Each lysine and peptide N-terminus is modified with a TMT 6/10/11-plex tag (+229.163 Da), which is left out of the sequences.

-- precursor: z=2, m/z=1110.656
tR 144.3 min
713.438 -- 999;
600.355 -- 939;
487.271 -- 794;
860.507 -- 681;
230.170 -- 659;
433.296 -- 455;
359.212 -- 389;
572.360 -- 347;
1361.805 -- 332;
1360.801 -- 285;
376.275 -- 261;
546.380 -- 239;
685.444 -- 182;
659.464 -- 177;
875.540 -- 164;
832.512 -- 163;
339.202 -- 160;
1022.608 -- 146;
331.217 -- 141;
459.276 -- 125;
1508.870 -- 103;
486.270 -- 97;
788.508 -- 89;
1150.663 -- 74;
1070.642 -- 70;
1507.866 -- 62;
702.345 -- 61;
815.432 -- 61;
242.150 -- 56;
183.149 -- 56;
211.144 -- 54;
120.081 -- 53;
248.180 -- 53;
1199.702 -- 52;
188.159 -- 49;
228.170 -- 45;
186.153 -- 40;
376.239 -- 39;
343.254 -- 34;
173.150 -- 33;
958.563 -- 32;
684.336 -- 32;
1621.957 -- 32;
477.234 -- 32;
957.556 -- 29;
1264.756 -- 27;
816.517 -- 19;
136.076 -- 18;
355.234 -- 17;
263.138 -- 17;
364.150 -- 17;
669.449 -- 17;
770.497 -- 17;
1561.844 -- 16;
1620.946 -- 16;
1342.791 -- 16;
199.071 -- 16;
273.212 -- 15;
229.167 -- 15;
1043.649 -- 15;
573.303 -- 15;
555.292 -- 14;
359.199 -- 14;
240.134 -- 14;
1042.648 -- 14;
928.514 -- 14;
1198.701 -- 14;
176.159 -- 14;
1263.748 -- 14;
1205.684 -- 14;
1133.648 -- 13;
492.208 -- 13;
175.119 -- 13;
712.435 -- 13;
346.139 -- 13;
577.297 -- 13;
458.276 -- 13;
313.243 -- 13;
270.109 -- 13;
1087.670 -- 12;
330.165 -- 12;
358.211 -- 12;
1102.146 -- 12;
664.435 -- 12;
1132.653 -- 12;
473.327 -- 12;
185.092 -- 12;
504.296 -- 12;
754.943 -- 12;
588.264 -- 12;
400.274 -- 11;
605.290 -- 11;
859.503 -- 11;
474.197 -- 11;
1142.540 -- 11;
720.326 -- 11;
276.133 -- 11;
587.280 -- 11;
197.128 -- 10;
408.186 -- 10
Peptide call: EQLLFPLQFSELLGK
Estimated confidence: almost certain
PTMs: only the fixed ones
Formula: C100[13C]8H172N20[15N]2O27
Calculated mass: 2219.2971 Da
Matched intensity: 90%
Order not shown by the fragments: none
Peak annotations: b4 713.438, b3 600.355, b2 487.271, b5 860.507, cleaved tag 230.170, y2 433.296, b1 359.212, a3 572.360, y10 M+1 1361.805, y10 1360.801, y1 376.275, y3 546.380, a4 685.444, y4 659.464, y6 875.540, a5 832.512, internal-PLQ 339.202, y7 1022.608, a1 331.217, a2 459.276, y11 M+1 1508.870, internal-FPLQ 486.270, y5 788.508, y8 1150.663, b7 1070.642, y11 1507.866, internal-PLQFSE 702.345, internal-QL 242.150, internal-PL-CO 183.149, internal-PL 211.144, Imm-F 120.081, b6 M+1 958.563, internal-FSEL 477.234, b6 957.556, internal-QLL 355.234, internal-FSE 364.150, y5-H2O 770.497, b11 1561.844, y12 1620.946, y10-H2O 1342.791, a7 M+1 1043.649, internal-PLQFS 573.303, a7 1042.648, b8 1198.701, y9 1263.748, y8-NH3 1133.648, internal-QFSE 492.208, internal-FSE-H2O 346.139, internal-SEL 330.165, internal-LFP 358.211, precursor-NH3²⁺ 1102.146, y8-H2O 1132.653, internal-QF 276.133

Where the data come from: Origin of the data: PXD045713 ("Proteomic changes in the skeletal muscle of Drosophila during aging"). The material is from Drosophila melanogaster. Conditions of this sample: run type: fraction series; strain: w1118; material: thorax (skeletal muscle), male; mixed conditions: age 1 week and 8 weeks; fraction: 13. The proteins were cleaved with trypsin. The instrument was Orbitrap Fusion, and the fragmentation method was HCD.